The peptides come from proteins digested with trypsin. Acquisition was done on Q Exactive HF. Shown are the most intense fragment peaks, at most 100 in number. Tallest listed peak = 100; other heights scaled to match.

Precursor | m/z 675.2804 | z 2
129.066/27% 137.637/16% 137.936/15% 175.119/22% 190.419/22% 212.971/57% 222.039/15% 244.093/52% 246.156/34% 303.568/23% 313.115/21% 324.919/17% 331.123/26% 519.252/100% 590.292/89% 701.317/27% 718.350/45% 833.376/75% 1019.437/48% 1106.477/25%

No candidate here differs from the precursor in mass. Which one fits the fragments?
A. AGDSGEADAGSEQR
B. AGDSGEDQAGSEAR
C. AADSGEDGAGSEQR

Choice B, AGDSGEDQAGSEAR. The number of matched b and y ions is 8 for A, 11 for B and 2 for C.

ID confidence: 0.99
Fragment assignments: 519.252: y5 | 590.292: y6 | 833.376: y8 | 244.093: b3 | 1019.437: y10 | 718.350: y7 | 246.156: y2 | 129.066: b2 | 701.317: y7-NH3 | 331.123: b4 | 1106.477: y11 | 175.119: y1 | 313.115: b4-H2O